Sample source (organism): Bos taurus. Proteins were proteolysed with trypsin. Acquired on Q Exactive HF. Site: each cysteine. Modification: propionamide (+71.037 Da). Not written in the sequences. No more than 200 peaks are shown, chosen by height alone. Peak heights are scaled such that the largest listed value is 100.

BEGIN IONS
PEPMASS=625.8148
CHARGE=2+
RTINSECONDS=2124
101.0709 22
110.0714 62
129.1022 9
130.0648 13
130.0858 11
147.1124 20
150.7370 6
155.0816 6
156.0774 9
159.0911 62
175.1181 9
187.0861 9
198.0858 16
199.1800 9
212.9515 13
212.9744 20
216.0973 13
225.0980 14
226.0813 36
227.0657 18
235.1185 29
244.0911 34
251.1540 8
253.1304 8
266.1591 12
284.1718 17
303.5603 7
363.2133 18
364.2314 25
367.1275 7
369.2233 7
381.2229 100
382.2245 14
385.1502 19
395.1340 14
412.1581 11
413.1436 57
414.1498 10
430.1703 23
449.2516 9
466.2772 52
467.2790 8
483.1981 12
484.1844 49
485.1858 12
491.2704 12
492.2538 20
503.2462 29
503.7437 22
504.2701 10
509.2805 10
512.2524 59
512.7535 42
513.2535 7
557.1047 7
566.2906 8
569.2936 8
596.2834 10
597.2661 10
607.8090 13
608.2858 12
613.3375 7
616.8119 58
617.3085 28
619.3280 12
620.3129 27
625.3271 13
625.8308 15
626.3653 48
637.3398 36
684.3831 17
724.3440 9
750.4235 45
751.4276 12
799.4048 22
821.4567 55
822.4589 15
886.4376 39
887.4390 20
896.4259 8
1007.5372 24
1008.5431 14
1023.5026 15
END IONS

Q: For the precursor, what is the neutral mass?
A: 1249.615 Da, where the mass equals 2 times (m/z − 1.00728).

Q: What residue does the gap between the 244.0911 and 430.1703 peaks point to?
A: Gap: 186.0792 | Match: tryptophan (W) | Residue mass: 186.0793

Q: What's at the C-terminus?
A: That is lysine (K).

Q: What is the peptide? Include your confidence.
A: QDWALQQPHK
P(correct): 99%
Alternatives: none close

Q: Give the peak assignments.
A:
y3	381.2229
immonium H	110.0714
immonium W	159.0911
prec-H2O 2+	616.8119
b3-NH3	413.1436
y7	821.4567
b4-NH3	484.1844
y6	750.4235
y5	637.3398
b2-H2O	226.0813
b2	244.0911
internal PH	235.1185
prec-H2O 2+ M+1	617.3085
y5-NH3	620.3129
y8	1007.5372
b3	430.1703
a1	101.0709
y1	147.1124
y4-NH3	492.2538
y3-H2O	363.2133
b2-NH3	227.0657
y2	284.1718
y7 M+1	822.4589
y8 M+1	1008.5431
y3 M+1	382.2245
a2	216.0973
y4-H2O	491.2704
y6 M+1	751.4276
b4-H2O	483.1981
y2-H2O	266.1591
b4-NH3 M+1	485.1858
b3-H2O	412.1581
y1-NH3	130.0858
b5-NH3	597.2661
y4	509.2805
b3-NH3 M+1	414.1498
y8 2+	504.2701
b5-H2O	596.2834
y1-H2O	129.1022
b6-H2O	724.3440